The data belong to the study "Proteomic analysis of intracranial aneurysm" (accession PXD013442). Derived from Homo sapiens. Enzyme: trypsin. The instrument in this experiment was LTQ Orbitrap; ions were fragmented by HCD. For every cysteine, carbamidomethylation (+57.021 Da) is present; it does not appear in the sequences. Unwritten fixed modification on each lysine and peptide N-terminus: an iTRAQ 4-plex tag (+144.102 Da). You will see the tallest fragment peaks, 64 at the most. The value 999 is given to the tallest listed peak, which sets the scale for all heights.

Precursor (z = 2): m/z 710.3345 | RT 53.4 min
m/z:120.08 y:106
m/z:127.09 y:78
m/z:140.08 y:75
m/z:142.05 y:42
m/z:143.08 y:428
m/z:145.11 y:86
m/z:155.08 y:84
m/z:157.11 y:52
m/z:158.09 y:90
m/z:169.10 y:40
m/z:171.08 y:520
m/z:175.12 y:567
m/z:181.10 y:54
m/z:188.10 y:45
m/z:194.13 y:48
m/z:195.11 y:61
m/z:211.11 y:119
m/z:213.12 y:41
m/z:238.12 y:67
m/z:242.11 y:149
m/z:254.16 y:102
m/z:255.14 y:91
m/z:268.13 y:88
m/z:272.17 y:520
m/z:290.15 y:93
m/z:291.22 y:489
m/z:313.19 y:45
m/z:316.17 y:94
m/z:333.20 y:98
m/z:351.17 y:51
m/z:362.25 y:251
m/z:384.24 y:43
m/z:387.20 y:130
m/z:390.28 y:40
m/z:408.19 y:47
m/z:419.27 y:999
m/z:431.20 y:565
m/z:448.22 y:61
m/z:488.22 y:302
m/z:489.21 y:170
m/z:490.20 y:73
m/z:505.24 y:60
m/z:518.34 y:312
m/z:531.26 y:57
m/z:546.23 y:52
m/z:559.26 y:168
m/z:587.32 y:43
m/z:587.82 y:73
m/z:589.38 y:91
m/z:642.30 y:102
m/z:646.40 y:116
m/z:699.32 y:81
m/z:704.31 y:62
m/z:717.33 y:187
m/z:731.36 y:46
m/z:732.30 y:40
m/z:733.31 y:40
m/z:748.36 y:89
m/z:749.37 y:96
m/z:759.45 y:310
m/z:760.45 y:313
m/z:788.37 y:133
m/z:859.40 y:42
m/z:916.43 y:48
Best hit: DNDGWLTSDPR (secure, 99%)
Formula: C57[13C]3H90N17[15N]O22
Theoretical neutral mass: 1418.6548 Da
Error: -0.3 ppm
Intensity explained: 19%
Cleavages seen: 5 of 10
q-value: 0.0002
Organism: Homo sapiens
Precursor neutral mass: 1418.654 Da
Order taken from the database: D1-D3, W5-S8
Peak identities: 145.11 [whole tag] | 157.11 [y1-H2O] | 158.09 [y1-NH3] | 175.12 [y1] | 254.16 [y2-H2O] | 255.14 [y2-NH3] | 272.17 [y2] | 387.20 [y3] | 489.21 [b3] | 546.23 [b4]